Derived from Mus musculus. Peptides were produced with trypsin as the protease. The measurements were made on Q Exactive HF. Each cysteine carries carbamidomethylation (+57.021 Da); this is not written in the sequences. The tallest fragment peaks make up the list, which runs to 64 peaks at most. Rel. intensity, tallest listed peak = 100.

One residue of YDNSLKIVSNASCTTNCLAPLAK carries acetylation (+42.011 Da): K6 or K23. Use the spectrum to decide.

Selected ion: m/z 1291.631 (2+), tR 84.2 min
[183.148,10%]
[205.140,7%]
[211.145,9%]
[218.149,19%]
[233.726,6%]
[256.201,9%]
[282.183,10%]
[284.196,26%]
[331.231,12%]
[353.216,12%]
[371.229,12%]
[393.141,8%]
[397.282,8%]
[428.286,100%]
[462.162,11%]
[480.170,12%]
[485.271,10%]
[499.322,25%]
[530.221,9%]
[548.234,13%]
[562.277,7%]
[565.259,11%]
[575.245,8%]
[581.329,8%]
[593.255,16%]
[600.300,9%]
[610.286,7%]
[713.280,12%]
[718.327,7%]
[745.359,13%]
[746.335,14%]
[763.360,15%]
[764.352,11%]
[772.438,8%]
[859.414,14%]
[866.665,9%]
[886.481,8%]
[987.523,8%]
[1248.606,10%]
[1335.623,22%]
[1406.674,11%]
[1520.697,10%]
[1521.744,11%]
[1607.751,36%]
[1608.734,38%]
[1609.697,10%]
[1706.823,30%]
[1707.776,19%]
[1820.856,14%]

The site turns out to be K6: YDNSLK[Acetyl]IVSNASCTTNCLAPLAK. y4 at 428.286, y15 at 1607.751 and y16 at 1706.823 can be matched with the modification on K6, but not with it on K23.

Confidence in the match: 99%
Ions assigned:
* 183.148 = internal-PL-CO
* 211.145 = internal-PL
* 218.149 = y2
* 256.201 = internal-LK[Acetyl]-CO
* 282.183 = internal-LAP
* 284.196 = internal-LK[Acetyl]
* 331.231 = y3
* 353.216 = internal-APLA
* 371.229 = internal-SLK[Acetyl]
* 393.141 = b3
* 397.282 = internal-LK[Acetyl]I
* 428.286 = y4
* 462.162 = b4-H2O
* 480.170 = b4
* 485.271 = internal-NSLK[Acetyl]
* 499.322 = y5
* 565.259 = a5
* 575.245 = b5-H2O
* 593.255 = b5
* 745.359 = b6-H2O
* 746.335 = b6-NH3
* 763.360 = b6
* 772.438 = y7
* 859.414 = b7-NH3
* 886.481 = y8
* 987.523 = y9
* 1248.606 = y11
* 1335.623 = y12
* 1406.674 = y13
* 1607.751 = y15
* 1706.823 = y16